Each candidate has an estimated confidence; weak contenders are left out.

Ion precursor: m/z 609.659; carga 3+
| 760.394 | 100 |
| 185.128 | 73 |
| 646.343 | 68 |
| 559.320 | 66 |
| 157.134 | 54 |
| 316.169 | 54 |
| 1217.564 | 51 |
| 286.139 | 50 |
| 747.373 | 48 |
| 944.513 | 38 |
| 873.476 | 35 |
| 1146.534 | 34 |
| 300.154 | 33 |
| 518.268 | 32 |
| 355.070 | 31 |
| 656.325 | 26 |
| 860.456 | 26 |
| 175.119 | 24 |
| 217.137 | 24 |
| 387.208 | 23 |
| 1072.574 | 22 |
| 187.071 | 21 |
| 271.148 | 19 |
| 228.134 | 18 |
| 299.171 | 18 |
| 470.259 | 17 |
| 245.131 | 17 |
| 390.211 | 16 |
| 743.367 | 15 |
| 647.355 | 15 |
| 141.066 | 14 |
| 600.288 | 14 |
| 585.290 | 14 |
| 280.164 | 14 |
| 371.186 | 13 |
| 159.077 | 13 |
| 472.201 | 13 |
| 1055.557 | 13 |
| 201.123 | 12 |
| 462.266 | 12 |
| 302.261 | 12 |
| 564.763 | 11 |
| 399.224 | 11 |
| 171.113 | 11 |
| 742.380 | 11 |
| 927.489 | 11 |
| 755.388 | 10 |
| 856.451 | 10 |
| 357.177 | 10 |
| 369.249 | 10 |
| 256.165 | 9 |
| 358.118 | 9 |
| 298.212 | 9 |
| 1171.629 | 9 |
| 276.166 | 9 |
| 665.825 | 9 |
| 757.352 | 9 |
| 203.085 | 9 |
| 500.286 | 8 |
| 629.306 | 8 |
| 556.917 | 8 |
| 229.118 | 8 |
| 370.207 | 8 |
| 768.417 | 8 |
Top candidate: ADVADLAVQALNSPSTVR - 99%
Theoretical neutral mass: 1825.9534 Da
Backbone bonds with an ion: 14 of 17
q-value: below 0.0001
Precursor neutral mass: 1825.955 Da
What each peak is: 175.119: y1, 462.266: y4, 559.320: y5, 280.164: y5 2+, 646.343: y6, 760.394: y7, 873.476: y8, 944.513: y9, 1072.574: y10, 1171.629: y11, 187.071: b2, 286.139: b3, 357.177: b4, 472.201: b5, 585.290: b6, 656.325: b7, 755.388: b8, 742.380: y7-H2O, 743.367: y7-NH3, 856.451: y8-NH3, 927.489: y9-NH3, 1055.557: y10-NH3, 159.077: a2, 157.134: internal-LA-CO, 171.113: internal-VA, 185.128: internal-LA, 201.123: internal-TV, 228.134: internal-VQ, 229.118: internal-DL, 299.171: internal-AVQ, 300.154: internal-ADL, 370.207: internal-AVQA, 399.224: internal-VADL

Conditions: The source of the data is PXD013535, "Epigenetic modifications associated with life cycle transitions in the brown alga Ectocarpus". The sample originates from Ectocarpus siliculosus. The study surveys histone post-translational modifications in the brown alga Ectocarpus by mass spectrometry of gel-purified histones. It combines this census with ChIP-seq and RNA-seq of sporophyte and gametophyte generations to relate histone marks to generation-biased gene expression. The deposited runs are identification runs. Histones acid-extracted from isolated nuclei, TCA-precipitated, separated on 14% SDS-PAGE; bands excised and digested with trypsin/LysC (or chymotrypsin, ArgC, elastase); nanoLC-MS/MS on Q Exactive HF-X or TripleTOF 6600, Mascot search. Sample details: strain: Ec32; material: histones from isolated nuclei; extract: acid-extracted histones, SDS-PAGE gel band, protease digest. The protease used was trypsin. Spectra were acquired by HCD fragmentation; the instrument was Q Exactive HF-X.